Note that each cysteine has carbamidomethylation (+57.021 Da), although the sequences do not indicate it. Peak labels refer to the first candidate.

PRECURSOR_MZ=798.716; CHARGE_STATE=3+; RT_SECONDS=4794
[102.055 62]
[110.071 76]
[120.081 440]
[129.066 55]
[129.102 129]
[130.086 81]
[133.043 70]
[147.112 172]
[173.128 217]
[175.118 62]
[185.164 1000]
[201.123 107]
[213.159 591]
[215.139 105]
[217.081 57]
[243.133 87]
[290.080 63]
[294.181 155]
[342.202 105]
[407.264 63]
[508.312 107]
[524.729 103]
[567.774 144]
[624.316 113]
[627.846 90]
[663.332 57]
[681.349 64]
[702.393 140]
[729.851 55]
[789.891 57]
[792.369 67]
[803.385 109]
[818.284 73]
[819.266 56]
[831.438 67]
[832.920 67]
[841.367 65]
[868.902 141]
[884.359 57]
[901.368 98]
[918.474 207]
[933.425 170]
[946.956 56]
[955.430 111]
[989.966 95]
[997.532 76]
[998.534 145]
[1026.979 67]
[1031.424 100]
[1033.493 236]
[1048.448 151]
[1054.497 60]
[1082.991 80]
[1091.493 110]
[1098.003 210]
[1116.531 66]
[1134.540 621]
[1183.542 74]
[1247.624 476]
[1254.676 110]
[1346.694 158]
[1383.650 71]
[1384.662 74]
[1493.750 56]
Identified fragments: y1 at 147.11 | y2 at 294.18 | y3 at 407.26 | y4 at 508.31 | y6 at 702.39 | y7 at 831.44 | y8 at 918.47 | y9 at 1033.49 | y10 at 1134.54 | y10++ at 567.77 | y11 at 1247.62 | y11++ at 624.32 | y12 at 1346.69 | y13 at 1493.75 | y15++ at 832.92 | y17++ at 946.96 | y18++ at 1026.98 | y19++ at 1091.49 | b2 at 213.16 | b3 at 342.20 | b9 at 1048.45 | y1-H2O at 129.10 | y1-NH3 at 130.09 | y10-H2O at 1116.53 | y19-NH3++ at 1082.99 | b8-NH3 at 884.36 | b9-NH3 at 1031.42 | a2 at 185.16 | internal IT at 215.14 | internal TD at 217.08 | internal LE at 243.13 | internal EC at 290.08 | immonium E at 102.06 | immonium H at 110.07 | immonium F at 120.08 | immonium C(cam) at 133.04
Interpretation: VLECNNGNFVITDSEGHTLFK (0.99)
Modified residues: only the fixed ones
Neutral mass: 2393.126 Da
Order not fixed by the main ion series: V1-L2, G7-N8, G16-H17

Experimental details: Species of origin: Marchantia polymorpha. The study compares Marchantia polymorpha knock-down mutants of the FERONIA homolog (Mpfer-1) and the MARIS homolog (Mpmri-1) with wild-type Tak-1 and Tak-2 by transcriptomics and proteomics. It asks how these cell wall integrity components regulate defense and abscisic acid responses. Sample conditions: run type: fraction series; material: thallus with rhizoids; pooled conditions: Tak-1, Tak-2, Mpfer-1, Mpmri-1; extract: strong cation exchange fractionation; fraction: SCX fraction 8. Digestion of the proteins employed trypsin. The peptide ions were fragmented by HCD; the mass spectrometer was Q Exactive Plus.